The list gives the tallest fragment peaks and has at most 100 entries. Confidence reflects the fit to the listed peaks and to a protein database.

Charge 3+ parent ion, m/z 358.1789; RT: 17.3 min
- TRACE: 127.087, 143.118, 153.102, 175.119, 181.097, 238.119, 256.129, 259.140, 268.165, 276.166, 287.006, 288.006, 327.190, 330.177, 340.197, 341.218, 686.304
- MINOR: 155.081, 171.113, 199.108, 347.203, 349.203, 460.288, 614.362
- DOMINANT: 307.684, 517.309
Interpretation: TSVVGGMHER
Assignment confidence: tentative
Other possibilities: none
Neutral mass: 1071.515 Da
Marked peaks:
y1: 175.119
y6: 686.304
Likely co-fragmented peptide: TPGLATR/2 at m/z 358.21, with b2 199.108, b3 256.129, y2 276.166, y3 347.203, y4 460.288, y5 517.309, y6 614.362

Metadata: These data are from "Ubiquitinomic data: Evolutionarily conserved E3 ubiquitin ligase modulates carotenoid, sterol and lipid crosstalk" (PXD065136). Material from Phaffia rhodozyma was analysed. Sample conditions: strain: CBS 6938; genotype: wild type; material: cells; time: 12 h culture; extract: K-ε-GG ubiquitin remnant peptide enrichment. Digestion enzyme: trypsin. The mass spectrometer used was Q Exactive HF-X, with HCD as the fragmentation method.